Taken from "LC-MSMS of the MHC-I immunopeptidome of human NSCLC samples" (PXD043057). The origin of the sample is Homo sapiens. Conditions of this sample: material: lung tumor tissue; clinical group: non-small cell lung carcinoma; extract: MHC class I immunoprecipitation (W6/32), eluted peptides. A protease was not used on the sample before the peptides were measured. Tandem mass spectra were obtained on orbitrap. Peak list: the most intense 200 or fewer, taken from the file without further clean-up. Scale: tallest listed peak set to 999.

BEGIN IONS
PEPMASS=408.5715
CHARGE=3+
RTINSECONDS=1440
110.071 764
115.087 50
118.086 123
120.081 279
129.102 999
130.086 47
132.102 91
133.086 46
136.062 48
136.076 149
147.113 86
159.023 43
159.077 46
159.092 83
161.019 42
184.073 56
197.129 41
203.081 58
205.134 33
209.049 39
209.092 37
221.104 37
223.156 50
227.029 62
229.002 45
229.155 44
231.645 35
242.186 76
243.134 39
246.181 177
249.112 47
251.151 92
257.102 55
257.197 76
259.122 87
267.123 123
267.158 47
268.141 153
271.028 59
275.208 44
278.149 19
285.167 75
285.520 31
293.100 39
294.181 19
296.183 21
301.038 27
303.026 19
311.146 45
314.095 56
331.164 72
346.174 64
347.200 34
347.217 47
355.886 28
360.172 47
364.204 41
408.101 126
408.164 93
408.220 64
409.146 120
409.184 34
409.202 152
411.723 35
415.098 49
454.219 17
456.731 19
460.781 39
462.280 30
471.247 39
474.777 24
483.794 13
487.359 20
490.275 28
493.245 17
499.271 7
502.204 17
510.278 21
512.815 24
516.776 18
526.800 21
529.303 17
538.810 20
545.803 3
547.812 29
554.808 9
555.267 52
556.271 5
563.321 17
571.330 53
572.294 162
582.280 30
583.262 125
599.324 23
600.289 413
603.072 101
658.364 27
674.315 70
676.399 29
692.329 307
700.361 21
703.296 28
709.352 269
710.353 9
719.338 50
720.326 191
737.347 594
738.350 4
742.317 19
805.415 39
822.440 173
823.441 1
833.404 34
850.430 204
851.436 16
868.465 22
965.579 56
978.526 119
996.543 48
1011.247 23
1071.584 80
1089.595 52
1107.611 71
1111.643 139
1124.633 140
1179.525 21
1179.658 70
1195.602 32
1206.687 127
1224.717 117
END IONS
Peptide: QRWEHLKKV - 99%
Modified residues: none; Calculated mass: 1222.6935 Da; Mass error: -0.7 ppm; Matched intensity: 39%; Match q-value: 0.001; Protein: DNA primase small subunit (PRIM1, P49642); Protein positions: 267-275; Taxon: Homo sapiens; Stretches of unproven order: Q1-R2
Annotated peaks: 110.071: immonium H; 737.347: b5; 600.289: b4; 709.352: a5; 850.430: b6; 720.326: b5-NH3; 246.181: y2; 822.440: a6; 572.294: a4; 268.141: b2-NH3; 583.262: b4-NH3; 118.086: y1; 978.526: b7; 159.092: immonium W; 285.167: b2; 1089.595: b8-NH3; 719.338: b5-H2O; 360.172: b5-H2O^2+; 267.158: b2-H2O; 229.155: y2-NH3; 471.247: b3; 833.404: b6-NH3; 582.280: b4-H2O; 487.359: y4; 454.219: b3-NH3; 851.436: b6 M+1; 710.353: a5 M+1; 738.350: b5 M+1; 823.441: a6 M+1